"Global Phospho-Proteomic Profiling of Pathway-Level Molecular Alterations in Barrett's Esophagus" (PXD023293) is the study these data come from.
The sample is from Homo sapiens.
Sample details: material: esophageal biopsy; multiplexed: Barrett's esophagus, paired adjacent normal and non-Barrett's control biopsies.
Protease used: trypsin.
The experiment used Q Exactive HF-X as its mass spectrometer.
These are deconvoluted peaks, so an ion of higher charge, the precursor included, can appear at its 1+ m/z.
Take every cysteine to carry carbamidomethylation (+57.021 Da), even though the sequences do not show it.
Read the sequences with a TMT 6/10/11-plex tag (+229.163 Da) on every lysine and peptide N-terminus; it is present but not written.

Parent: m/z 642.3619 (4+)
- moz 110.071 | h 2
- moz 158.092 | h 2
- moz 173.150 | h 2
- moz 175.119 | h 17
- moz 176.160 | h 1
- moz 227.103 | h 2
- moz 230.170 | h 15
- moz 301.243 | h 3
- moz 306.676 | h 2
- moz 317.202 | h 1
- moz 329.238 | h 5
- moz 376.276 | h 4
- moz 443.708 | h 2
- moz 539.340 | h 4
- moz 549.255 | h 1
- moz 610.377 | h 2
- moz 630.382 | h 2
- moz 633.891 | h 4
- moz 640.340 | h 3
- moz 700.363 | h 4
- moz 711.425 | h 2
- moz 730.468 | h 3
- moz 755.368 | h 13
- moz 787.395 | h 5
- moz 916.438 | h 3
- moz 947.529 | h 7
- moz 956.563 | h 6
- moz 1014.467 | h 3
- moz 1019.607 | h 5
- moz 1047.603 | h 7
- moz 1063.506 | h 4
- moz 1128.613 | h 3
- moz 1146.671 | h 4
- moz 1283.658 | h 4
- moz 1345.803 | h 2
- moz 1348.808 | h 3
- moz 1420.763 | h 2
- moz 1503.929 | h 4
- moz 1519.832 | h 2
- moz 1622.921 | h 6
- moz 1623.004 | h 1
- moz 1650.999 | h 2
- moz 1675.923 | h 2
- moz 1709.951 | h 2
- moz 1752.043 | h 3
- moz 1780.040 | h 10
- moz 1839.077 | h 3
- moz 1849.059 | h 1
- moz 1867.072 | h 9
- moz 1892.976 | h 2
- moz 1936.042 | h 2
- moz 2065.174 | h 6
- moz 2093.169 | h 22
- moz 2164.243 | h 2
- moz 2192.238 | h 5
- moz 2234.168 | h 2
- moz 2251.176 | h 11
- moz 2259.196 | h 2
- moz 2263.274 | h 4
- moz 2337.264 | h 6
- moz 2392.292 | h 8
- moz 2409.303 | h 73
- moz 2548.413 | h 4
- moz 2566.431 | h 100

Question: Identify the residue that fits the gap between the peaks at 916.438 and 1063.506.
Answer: That is a gap of 147.068, so it matches phenylalanine (F) (residue mass 147.068).

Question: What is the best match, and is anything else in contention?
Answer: SKGCGVVKFESPEVAER (confidence 0.99)

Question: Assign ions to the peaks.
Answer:
m/z 175.119: y1
m/z 700.363: y6
m/z 787.395: y7
m/z 916.438: y8
m/z 1063.506: y9
m/z 1420.763: y10
m/z 1519.832: y11
m/z 1675.923: y13
m/z 1892.976: y15
m/z 317.202: b1
m/z 1047.603: b6
m/z 1146.671: b7
m/z 1503.929: b8
m/z 1650.999: b9
m/z 1780.040: b10
m/z 1867.072: b11
m/z 2093.169: b13
m/z 2192.238: b14
m/z 2263.274: b15
m/z 158.092: y1-NH3
m/z 1849.059: b11-H2O
m/z 1019.607: a6
m/z 1623.004: a9
m/z 1752.043: a10
m/z 1839.077: a11
m/z 2065.174: a13
m/z 2164.243: a14
m/z 2566.431: precursor
m/z 230.170: intact tag

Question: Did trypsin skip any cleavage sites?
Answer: Yes: after K2 and K8 (2 in all).

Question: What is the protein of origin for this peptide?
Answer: Heterogeneous nuclear ribonucleoprotein M (HNRNPM, P52272), residues 691 to 707.

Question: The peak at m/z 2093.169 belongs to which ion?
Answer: The peak at m/z 2093.169 is assigned to b13, which represents the first 13 residues (SKGCGVVKFESPE), charge 1+.

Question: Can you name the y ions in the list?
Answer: y1, y6, y7, y8, y9, y10, y11, y13 and y15.